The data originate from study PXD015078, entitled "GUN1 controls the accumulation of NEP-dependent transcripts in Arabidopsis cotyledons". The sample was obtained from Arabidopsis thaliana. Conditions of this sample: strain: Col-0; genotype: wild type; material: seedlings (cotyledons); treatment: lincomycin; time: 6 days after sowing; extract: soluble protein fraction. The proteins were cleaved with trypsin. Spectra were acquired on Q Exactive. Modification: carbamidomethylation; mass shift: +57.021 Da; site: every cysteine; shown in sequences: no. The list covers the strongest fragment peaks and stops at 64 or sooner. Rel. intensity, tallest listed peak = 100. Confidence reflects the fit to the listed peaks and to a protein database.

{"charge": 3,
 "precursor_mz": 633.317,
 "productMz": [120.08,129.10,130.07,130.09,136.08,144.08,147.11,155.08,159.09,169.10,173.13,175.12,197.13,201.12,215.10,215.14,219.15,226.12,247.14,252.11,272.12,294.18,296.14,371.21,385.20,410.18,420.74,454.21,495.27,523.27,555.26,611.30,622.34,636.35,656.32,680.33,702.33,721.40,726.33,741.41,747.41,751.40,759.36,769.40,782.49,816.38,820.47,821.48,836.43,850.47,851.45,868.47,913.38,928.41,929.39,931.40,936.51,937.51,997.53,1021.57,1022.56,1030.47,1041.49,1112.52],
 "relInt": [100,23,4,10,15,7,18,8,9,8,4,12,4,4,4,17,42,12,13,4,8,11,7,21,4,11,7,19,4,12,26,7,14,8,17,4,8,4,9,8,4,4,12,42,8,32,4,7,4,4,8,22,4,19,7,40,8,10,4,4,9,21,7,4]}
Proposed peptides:
  FVTGHNLVVDGGFTCFK (very high)
Formula: C87H128N22O24S; Theoretical neutral mass: 1896.9193 Da; Matched intensity: 65%; Bonds covered: 12 of 16; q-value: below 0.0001; Neutral mass: 1896.929 Da
Annotated peaks: 147.11 is y1, 294.18 is y2, 454.21 is y3, 555.26 is y4, 702.33 is y5, 759.36 is y6, 816.38 is y7, 931.40 is y8, 1030.47 is y9, 247.14 is b2, 656.32 is b6, 769.40 is b7, 385.20 is b7^2, 868.47 is b8, 129.10 is y1-H2O, 130.09 is y1-NH3, 913.38 is y8-H2O, 1112.52 is y10-NH3, 751.40 is b7-H2O, 850.47 is b8-H2O, 851.45 is b8-NH3, 219.15 is a2, 741.41 is a7, 173.13 is VT-CO internal, 201.12 is VT internal, 215.10 is VD internal, 252.11 is HN internal, 272.12 is VDG internal, 296.14 is TGH internal, 410.18 is TGHN internal, 120.08 is F immonium